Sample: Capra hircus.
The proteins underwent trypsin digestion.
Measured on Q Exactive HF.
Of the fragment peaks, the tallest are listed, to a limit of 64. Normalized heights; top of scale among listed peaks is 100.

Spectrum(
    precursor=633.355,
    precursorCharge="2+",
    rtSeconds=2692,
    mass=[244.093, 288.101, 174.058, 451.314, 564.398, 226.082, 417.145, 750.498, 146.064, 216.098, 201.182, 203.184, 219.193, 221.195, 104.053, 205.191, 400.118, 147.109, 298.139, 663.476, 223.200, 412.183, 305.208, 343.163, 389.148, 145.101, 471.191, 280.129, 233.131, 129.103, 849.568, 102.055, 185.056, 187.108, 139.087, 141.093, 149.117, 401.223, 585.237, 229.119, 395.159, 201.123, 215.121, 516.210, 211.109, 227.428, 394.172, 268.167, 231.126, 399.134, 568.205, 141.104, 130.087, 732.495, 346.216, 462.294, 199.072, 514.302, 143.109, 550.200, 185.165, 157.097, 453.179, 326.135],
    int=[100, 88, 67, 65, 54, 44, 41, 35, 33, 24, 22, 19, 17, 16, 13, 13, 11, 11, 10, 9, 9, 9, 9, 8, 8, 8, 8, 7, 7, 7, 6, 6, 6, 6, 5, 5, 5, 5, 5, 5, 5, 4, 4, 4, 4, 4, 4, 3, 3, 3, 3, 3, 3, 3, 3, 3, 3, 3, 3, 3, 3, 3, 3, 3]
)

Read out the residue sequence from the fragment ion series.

Converting the precursor at m/z 633.355 (2+) to neutral mass gives 1264.695 Da.

y series, read from the C-terminus, starting from water plus a proton (19.018):
y1 451.314: +432.296 = K(+304.21)
y2 564.398: +113.084 = L/I
y3 663.476: +99.078 = V
y4 750.498: +87.022 = S
y5 849.568: +99.070 = V
The gap from the last y ion to the whole peptide (MH+) is 416.13, which corresponds to a stretch of undetermined residues

b series | from N-terminus | start H+ (1.007):
b1 174.058: +173.051 = M with the terminal +42.01
b2 288.101: +114.043 = N
b3 417.145: +129.044 = E
b4 516.210: +99.065 = V

With a calculated mass of 1264.700 Da, [+42.0106]-MNEVSVIK[+304.2054] is the matched peptide. Telling L from I takes more than these masses.

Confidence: 99%
Ions assigned: 451.314 y1, 564.398 y2, 663.476 y3, 750.498 y4, 849.568 y5, 174.058 b1, 288.101 b2, 417.145 b3, 516.210 b4, 732.495 y4-H2O, 399.134 b3-H2O, 400.118 b3-NH3, 585.237 b5-H2O, 146.064 a1, 389.148 a3, 187.108 int. VS, 201.123 int. EV-CO, 211.109 int. EV-H2O, 216.098 int. NE-CO, 226.082 int. NE-H2O, 229.119 int. EV, 244.093 int. NE, 343.163 int. NEV, 102.055 immonium E, 104.053 immonium M